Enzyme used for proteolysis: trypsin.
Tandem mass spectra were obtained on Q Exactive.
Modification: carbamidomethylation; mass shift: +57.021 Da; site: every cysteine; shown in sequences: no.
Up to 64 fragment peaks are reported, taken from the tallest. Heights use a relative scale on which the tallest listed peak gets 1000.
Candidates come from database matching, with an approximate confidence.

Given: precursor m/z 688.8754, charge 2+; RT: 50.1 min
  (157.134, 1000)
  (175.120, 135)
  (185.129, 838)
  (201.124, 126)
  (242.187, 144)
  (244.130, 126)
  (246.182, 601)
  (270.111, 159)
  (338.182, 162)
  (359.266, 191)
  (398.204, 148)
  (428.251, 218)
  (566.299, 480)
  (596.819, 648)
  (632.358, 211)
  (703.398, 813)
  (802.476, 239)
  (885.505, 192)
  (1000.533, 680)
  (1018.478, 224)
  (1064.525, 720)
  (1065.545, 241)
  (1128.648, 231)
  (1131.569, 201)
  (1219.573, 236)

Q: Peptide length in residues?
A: It has 13 residues.

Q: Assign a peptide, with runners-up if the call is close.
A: ALKDM(ox)VASGELVK (near certain)

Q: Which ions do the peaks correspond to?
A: a2 at 157.134; b2 at 185.129; y7 at 703.398; y10 at 1064.525; y10-CH4SO at 1000.533; y11 2+ at 596.819; y2 at 246.182; b11 2+ at 566.299; y8 at 802.476; b10 at 1018.478; b4 at 428.251; y6 at 632.358; b11 at 1131.569; y9-CH4SO at 885.505; y3 at 359.266; int(LK) at 242.187; int(KD) at 244.130

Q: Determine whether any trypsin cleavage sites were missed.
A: missed=1; after K3.

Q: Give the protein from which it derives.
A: H15 domain-containing protein (THAPSDRAFT_9992, B8CCV4, Thalassiosira pseudonana), residues 89 to 101; the same sequence is also encoded elsewhere (other genes: 2).

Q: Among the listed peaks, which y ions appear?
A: y2, y3, y6, y7, y8, y10 and y11.